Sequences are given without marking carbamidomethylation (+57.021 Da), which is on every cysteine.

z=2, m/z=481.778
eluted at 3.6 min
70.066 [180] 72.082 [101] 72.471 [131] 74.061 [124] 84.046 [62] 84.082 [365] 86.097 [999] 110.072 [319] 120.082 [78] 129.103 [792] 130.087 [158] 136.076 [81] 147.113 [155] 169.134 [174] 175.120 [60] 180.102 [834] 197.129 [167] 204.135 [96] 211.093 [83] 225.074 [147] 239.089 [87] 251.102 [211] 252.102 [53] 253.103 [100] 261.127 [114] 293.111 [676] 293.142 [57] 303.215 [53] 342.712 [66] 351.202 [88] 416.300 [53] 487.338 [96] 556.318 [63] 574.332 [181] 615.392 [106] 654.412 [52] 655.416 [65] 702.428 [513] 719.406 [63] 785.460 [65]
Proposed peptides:
  LM[Oxidation]SQALRK [confident, 99%]
PTMs: oxidation on M2 | Matched intensity: 48% | Backbone bonds with an ion: 6 of 7 | Source protein: Protein RecA (recA, A0A0K2GE94) | Position in protein: 172-179 | Organism: Nitrospira moscoviensis
What each peak is:
70.066 [180](none) 72.082 [101](none) 72.471 [131](none) 74.061 [124](none) 84.046 [62](Q-NH3 immonium) 84.082 [365](K-NH3 immonium) 86.097 [999](L/I immonium) 110.072 [319](none) 120.082 [78](none) 129.103 [792](y1-H2O) 130.087 [158](y1-NH3) 136.076 [81](none) 147.113 [155](y1) 169.134 [174](none) 175.120 [60](none) 180.102 [834](none) 197.129 [167](b2-CH4SO) 204.135 [96](none) 211.093 [83](none) 225.074 [147](none) 239.089 [87](none) 251.102 [211](none) 252.102 [53](none) 253.103 [100](none) 261.127 [114](b2) 293.111 [676](none) 293.142 [57](none) 303.215 [53](y2) 342.712 [66](y6-H2O++) 351.202 [88](none) 416.300 [53](y3) 487.338 [96](y4) 556.318 [63](none) 574.332 [181](none) 615.392 [106](y5) 654.412 [52](none) 655.416 [65](none) 702.428 [513](y6) 719.406 [63](none) 785.460 [65](y7-CH4SO)

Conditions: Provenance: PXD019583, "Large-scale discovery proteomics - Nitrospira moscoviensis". The biological source of the sample is Nitrospira moscoviensis. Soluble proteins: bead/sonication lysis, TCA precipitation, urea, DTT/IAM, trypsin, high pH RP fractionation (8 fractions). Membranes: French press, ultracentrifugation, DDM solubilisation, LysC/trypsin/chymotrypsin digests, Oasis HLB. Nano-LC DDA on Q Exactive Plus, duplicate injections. Experimental condition: strain: M-1; genome: NZ_CP011801.1; material: cells; medium: NOB mineral salts medium with nitrite; setting: membrane bioreactor, steady state; extract: membrane protein fraction (DDM solubilised). The enzyme used for digestion was trypsin.